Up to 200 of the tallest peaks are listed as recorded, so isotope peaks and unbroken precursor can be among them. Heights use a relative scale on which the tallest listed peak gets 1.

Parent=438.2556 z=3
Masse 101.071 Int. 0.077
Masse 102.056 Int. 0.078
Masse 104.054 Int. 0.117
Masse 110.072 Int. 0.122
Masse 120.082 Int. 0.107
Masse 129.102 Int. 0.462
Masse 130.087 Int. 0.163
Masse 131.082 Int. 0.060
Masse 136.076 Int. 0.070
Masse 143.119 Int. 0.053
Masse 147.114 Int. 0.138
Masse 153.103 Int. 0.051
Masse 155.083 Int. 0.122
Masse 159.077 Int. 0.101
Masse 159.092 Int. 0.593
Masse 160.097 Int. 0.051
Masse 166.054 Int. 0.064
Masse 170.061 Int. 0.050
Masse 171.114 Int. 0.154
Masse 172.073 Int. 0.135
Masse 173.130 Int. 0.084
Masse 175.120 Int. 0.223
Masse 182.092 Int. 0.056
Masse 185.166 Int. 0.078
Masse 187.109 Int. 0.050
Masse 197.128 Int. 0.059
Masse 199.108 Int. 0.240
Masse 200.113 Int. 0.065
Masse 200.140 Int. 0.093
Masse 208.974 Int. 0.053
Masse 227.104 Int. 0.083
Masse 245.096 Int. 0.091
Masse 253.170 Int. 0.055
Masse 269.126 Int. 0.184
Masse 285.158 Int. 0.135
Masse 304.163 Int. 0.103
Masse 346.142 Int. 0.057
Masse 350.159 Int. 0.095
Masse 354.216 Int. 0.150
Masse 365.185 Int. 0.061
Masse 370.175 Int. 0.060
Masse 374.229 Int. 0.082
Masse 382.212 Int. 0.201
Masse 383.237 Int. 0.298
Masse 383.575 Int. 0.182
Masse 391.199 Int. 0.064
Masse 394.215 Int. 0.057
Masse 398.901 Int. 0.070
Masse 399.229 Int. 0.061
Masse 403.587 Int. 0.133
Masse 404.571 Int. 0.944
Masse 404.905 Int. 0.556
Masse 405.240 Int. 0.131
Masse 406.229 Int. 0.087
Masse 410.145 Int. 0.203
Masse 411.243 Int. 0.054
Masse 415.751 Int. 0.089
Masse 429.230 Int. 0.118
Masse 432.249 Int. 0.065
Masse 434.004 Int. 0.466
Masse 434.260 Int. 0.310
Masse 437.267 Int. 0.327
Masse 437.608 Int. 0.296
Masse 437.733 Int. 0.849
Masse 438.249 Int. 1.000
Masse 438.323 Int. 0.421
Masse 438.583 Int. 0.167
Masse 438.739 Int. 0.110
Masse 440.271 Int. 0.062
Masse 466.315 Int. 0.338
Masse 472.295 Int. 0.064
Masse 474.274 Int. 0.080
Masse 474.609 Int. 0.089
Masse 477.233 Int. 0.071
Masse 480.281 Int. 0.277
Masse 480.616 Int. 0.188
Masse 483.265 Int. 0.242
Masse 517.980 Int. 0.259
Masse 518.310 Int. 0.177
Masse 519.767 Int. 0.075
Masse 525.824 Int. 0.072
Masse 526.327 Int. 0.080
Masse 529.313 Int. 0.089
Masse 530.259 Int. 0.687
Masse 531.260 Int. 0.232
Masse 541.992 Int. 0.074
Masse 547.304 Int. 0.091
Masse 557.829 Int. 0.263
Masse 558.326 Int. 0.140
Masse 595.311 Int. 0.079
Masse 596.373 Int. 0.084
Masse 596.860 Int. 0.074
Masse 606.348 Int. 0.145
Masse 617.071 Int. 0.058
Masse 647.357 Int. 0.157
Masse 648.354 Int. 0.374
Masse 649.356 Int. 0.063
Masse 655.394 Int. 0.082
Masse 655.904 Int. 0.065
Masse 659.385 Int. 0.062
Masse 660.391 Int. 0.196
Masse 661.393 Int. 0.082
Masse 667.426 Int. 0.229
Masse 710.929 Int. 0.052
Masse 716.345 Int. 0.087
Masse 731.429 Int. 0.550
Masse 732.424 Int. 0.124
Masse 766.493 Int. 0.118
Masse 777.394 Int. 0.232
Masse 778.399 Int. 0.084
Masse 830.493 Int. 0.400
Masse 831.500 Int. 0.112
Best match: TPGNIVAIRPM[Oxidation]K
Estimated confidence: 99%
Molecular formula: C57H101N17O16S
Precursor error: +8.9 ppm
Share of listed intensity explained: 34%
Neutral mass: 1311.745 Da
Peak identities:
- y11+++, 404.571
- y11+++ iso1, 404.905
- y6, 731.429
- y1-H2O, 129.102
- y7, 830.493
- y10++, 557.829
- b5, 483.265
- b2, 199.108
- y6-CH4SO, 667.426
- int PGNI, 382.212
- y5, 660.391
- int PGN, 269.126
- y1-NH3, 130.087
- a2, 171.114
- y11++, 606.348
- y10++ iso1, 558.326
- y1, 147.114
- int GNI, 285.158
- y11+++ iso2, 405.240
- y7-CH4SO, 766.493
- imm. M, 104.054
- y7 iso1, 831.500
- y4, 547.304
- y9++, 529.313
- y7++, 415.751
- y5 iso1, 661.393
- y10-CH4SO++ iso1, 526.327
- y10-CH4SO++, 525.824
- b2 iso1, 200.113
- precursor-H2O+++, 432.249
- y3, 391.199
- y8++, 472.295
- b4, 370.175

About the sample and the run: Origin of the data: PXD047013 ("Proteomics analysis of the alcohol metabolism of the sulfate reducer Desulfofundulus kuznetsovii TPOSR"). Species: Desulfofundulus sp. TPOSR. The study asks which enzymes a newly isolated thermophilic sulfate reducer uses to oxidise methanol, since its methyl transferase operon is incomplete. Cells were grown with sulfate and methanol, ethanol or lactate as electron donor, in medium with or without cobalt and vitamin B12, and whole-cell proteomes were compared by label-free quantification. The sample: strain: TPOSR (DSM 110707); genome: GCF_011393055.1; material: cells; treatment: lactate (20 mM) as electron donor; time: mid-exponential phase. Cleavage enzyme: trypsin. Acquisition details: instrument Orbitrap Exploris 480, fragmentation HCD.